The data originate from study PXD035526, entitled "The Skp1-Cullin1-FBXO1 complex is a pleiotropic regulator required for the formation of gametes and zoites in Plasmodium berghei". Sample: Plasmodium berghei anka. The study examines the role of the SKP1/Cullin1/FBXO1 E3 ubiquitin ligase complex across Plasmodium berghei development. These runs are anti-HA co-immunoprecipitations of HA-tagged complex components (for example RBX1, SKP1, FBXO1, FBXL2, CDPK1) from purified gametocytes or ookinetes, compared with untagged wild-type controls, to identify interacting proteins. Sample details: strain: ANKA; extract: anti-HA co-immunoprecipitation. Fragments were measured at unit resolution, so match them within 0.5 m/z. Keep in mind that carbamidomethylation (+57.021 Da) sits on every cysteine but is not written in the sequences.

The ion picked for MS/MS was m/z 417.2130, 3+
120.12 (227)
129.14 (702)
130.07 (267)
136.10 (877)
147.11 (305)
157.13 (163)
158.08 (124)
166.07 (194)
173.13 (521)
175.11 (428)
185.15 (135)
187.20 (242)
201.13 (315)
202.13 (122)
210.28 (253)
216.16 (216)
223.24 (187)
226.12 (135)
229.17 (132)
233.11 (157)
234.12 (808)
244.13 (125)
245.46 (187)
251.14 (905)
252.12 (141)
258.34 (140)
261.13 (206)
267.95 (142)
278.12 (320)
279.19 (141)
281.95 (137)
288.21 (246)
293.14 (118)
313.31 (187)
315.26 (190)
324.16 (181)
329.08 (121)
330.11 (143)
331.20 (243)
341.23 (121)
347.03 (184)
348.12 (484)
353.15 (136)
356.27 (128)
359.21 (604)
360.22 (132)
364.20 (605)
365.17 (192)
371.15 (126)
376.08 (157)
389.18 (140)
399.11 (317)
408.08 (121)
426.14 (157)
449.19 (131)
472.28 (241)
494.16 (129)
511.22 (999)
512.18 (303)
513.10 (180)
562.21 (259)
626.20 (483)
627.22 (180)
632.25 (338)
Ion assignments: 136.10 is immonium Y; 147.11 is y1; 233.11 is b2-H2O; 234.12 is y2; 251.14 is b2; 330.11 is y3-H2O; 348.12 is y3; 364.20 is b3; 365.17 is b3 isotope; 494.16 is y4-NH3; 511.22 is y4 or b4; 626.20 is b5; 627.22 is b5 isotope
Best hit: LHLM[Oxidation]DIYNSK
Certainty: near certain
Next best: none
Mods: oxidation on M4
Chemical formula: C55H88N14O17S
Precursor error: -0.1 ppm
Residues whose order the peaks leave open: L1-H2, M4-D5, I6-Y7